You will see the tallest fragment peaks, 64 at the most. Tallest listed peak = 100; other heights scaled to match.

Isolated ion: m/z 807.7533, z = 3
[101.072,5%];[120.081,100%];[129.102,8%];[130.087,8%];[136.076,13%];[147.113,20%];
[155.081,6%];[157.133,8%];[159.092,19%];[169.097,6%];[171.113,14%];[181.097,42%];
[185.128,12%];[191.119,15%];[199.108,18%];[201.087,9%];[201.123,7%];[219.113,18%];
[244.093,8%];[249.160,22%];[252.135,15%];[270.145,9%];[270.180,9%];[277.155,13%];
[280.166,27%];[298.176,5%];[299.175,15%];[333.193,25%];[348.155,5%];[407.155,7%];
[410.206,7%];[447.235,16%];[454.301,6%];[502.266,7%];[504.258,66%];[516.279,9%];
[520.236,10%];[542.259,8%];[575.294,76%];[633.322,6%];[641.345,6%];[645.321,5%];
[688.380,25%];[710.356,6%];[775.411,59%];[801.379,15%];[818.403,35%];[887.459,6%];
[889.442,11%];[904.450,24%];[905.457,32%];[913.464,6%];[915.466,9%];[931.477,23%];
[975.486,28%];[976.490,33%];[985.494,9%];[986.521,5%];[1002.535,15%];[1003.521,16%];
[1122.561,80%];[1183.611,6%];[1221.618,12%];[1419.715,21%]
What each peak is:
m/z 101.072: immonium Q
m/z 120.081: immonium F
m/z 129.102: y1-H2O
m/z 130.087: y1-NH3
m/z 136.076: immonium Y
m/z 147.113: y1
m/z 157.133: int AI-CO
m/z 159.092: immonium W
m/z 169.097: int AP
m/z 171.113: int PT-CO
m/z 181.097: int PT-H2O
m/z 185.128: int AI
m/z 191.119: int FA-CO
m/z 199.108: int PT
m/z 201.087: int AE
m/z 201.123: int TV
m/z 219.113: int FA
m/z 244.093: int DQ
m/z 249.160: a2
m/z 252.135: int APT-H2O
m/z 270.145: int APT
m/z 277.155: b2
m/z 280.166: int PTV-H2O
m/z 298.176: int PTV
m/z 333.193: y2
m/z 348.155: int FAE
m/z 407.155: int YDQ
m/z 447.235: y3
m/z 504.258: y4
m/z 516.279: int PTVFA
m/z 520.236: b4
m/z 575.294: y5
m/z 633.322: b5
m/z 645.321: int PTVFAE
m/z 688.380: y6
m/z 710.356: y13^2
m/z 775.411: y7
m/z 801.379: b7-NH3
m/z 818.403: b7
m/z 904.450: y8
m/z 913.464: b8-H2O
m/z 931.477: b8
m/z 975.486: y9
m/z 976.490: y9 13C
m/z 985.494: b9-NH3
m/z 1002.535: b9
m/z 1122.561: y10
m/z 1183.611: b11-NH3
m/z 1221.618: y11
m/z 1419.715: y13
Candidate: IYDQLNAIAPTVFAESLAGNWK (confident, 99%)
Mods: none
Chemical formula: C112H169N27O33
Matched intensity: 88%
Cleavages seen: 17 of 21
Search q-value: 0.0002
Protein's organism: Bacillus subtilis
Measured neutral mass: 2420.238 Da
Residues whose order the peaks leave open: I1-Y2, D3-Q4, N6-A7, P10-T11

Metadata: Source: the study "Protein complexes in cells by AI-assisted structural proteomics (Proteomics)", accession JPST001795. Sample source (organism): Bacillus subtilis subsp. subtilis str. 168. Cells lysed with lysozyme and sonication, proteins precipitated with chloroform/methanol, reduced, alkylated with acrylamide and digested with LysC/trypsin, then cleaned on C18 StageTips; 90 min reversed-phase nanoLC on a Q Exactive HF with HCD. Recorded for this sample: strain: 168. Digestion was done with trypsin.